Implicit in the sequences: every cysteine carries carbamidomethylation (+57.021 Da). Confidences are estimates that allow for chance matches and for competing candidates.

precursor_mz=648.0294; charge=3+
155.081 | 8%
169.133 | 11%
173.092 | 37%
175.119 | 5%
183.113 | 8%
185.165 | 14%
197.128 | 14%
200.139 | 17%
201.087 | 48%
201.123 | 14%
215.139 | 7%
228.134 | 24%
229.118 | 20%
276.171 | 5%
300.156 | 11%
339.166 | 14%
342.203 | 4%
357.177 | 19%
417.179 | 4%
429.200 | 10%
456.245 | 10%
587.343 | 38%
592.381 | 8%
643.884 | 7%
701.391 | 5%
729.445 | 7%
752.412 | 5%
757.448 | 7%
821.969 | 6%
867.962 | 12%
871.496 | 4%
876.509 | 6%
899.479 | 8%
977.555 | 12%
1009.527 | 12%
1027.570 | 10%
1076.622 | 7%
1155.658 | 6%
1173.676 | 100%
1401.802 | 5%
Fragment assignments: 592.381 y5, 729.445 y6, 876.509 y7, 977.555 y8, 1076.622 y9, 1173.676 y10, 587.343 y10²⁺, 643.884 y11²⁺, 757.448 y13²⁺, 821.969 y14²⁺, 871.496 y15²⁺, 201.087 b2, 300.156 b3, 429.200 b4, 1155.658 y10-H2O, 173.092 a2, 169.133 internal-PV-CO, 183.113 internal-VT-H2O, 197.128 internal-PV, 200.139 internal-IN-CO, 201.123 internal-VT, 228.134 internal-IN, 229.118 internal-EV, 276.171 internal-FK, 339.166 internal-EIN-H2O, 342.203 internal-VEI, 357.177 internal-EIN, 456.245 internal-VEIN
Top candidate: AEVEINIPVTFHGLFKK (prob. 0.99)
Mods: none
Calculated mass: 1941.0724 Da
Precursor error: -3.1 ppm
Share of listed intensity explained: 83%
Backbone bonds with an ion: 10 of 16
From protein: Retinoid isomerohydrolase (RPE65, Q16518)
Observed mass: 1941.066 Da

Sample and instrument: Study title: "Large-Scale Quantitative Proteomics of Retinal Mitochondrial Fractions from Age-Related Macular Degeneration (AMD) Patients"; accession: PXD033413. Species: Homo sapiens. Sample details: material: retinal pigment epithelium, organelle-enriched fraction; clinical group: no AMD (Minnesota Grading System stage 1). Peptides were produced with trypsin as the protease. Run on Orbitrap Fusion Lumos.